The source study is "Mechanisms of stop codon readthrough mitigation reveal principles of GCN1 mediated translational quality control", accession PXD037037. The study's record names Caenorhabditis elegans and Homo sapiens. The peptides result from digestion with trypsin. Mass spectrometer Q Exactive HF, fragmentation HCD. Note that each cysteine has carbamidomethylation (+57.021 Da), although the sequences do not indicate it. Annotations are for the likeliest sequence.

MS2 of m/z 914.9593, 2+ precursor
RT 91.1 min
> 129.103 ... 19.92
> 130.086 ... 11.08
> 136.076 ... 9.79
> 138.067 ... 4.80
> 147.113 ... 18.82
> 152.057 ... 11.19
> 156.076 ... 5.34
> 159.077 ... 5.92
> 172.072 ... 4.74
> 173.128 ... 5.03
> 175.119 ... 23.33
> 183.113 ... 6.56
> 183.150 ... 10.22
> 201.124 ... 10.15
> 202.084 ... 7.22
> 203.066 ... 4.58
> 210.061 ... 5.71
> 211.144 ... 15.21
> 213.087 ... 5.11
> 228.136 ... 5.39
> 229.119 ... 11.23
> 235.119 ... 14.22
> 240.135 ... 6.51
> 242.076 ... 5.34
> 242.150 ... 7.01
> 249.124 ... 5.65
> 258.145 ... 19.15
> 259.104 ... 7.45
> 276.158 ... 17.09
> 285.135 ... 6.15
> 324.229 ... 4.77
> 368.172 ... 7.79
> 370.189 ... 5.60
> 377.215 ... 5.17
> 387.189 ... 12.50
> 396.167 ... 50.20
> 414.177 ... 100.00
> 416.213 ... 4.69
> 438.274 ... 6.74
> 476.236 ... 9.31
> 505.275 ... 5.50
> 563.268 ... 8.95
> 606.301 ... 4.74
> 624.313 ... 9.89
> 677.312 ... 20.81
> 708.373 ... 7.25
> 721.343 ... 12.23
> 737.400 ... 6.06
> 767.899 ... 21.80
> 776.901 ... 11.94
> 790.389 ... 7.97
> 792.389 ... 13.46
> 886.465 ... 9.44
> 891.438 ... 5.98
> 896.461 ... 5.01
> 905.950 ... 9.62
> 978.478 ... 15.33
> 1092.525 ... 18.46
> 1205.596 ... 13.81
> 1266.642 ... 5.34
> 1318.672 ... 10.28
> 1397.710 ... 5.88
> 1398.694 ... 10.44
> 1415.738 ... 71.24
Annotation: y1-H2O 129.103, y1-NH3 130.086, y1 147.113, internal SA 159.077, internal PL-CO 183.150, internal NS 202.084, internal PL 211.144, internal LN 228.136, internal HP 235.119, a2 249.124, y2-H2O 258.145, b2-H2O 259.104, y2 276.158, internal FH 285.135, internal PLL 324.229, y3-H2O 387.189, b3-H2O 396.167, b3 414.177, internal LNST 416.213, internal PLLN 438.274, y4 476.236, y5 563.268, b5-H2O 606.301, b5 624.313, y6 677.312, y13²⁺ 708.373, b6 737.400, y14-H2O²⁺ 767.899, y14²⁺ 776.901, y7 790.389, y8 891.438, precursor-H2O²⁺ 905.950, y9 978.478, y10 1092.525, y11 1205.596, b11 1266.642, y12 1318.672, y13-H2O 1397.710, y13-NH3 1398.694, y13 1415.738
Shortlist:
1) EFHPLLNSTLNSAEEK, 99%
Formula: C80H125N21O28
Monoisotopic mass: 1827.9003 Da
Matched intensity: 76%
Protein: Perilipin-1 homolog (plin-1, A8WHP8)
Protein positions: 42-57
Protein's organism: Caenorhabditis elegans
Stretches of unproven order: E1-F2, A13-E14